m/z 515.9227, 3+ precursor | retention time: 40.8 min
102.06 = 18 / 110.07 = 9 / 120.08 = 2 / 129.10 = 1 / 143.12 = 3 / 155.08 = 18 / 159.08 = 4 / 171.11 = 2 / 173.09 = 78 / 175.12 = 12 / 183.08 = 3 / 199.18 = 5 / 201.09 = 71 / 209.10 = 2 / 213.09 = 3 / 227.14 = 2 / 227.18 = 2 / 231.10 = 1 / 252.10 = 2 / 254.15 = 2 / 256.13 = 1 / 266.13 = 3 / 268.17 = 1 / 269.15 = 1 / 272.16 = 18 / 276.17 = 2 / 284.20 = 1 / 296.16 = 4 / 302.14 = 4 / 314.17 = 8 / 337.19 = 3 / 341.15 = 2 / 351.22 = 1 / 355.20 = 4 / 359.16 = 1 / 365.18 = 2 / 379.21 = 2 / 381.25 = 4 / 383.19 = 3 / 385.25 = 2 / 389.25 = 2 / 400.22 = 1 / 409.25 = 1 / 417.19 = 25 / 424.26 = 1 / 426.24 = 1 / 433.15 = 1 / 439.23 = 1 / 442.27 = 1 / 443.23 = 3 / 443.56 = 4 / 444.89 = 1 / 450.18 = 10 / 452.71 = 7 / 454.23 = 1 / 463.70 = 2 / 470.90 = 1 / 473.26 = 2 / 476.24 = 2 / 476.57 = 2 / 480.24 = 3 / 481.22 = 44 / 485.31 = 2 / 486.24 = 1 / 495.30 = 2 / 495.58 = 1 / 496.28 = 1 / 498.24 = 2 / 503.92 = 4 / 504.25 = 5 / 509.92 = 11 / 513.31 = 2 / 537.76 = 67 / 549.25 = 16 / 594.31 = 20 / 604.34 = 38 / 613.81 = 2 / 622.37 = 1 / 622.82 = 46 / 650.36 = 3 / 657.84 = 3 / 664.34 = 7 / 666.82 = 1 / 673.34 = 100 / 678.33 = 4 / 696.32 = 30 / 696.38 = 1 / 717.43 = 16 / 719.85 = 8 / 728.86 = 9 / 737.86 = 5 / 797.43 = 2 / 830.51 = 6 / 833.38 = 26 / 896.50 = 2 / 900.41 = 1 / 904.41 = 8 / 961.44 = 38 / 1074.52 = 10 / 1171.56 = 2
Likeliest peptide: AETGLLGAHFVC(cam)DR
Reliability: 99%
Could also be: none in contention
Chemical formula: C66H104N20O21S
Precursor error: +3.7 ppm
Bond coverage: 12 of 13
Observed mass: 1544.746 Da
Assignments:
- y12(2+), 673.34
- a2, 173.09
- b2, 201.09
- y9(2+), 537.76
- y11(2+), 622.82
- y8(2+), 481.22
- y8, 961.44
- y5, 696.32
- y6, 833.38
- y6(2+), 417.19
- y10(2+), 594.31
- internal-TGL, 272.16
- imm. E, 102.06
- y4, 549.25
- y1, 175.12
- precursor-H2O(3+), 509.92
- y9, 1074.52
- y3, 450.18
- y13-H2O(2+), 728.86
- imm. H, 110.07
- y7, 904.41
- y12-H2O(2+), 664.34
- y7(2+), 452.71
- internal-LL-CO, 199.18
- y13(2+), 737.86
- internal-TG, 159.08
- b3, 302.14
- internal-GAH, 266.13
- internal-GL-CO, 143.12
- b2-H2O, 183.08
- internal-ET-H2O, 213.09
- internal-GL, 171.11
- internal-LL, 227.18
- b4-H2O, 341.15
- internal-TGLL, 385.25
- internal-TGL-H2O, 254.15
- internal-LGAH, 379.21
- imm. F, 120.08
- internal-AH, 209.10
- y11-H2O(2+), 613.81
- b4, 359.16
- b5-H2O, 454.23
- internal-GLL, 284.20
- y3-NH3, 433.15
- internal-ET, 231.10

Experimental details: Taxonomy: Homo sapiens. Sample details: clinical group: histologically normal; time: adult; material: heart; extract: basic reversed-phase peptide fractionation; method: basic reversed-phase fractionation, LTQ Orbitrap Velos; fraction: 12. Fragmentation = HCD.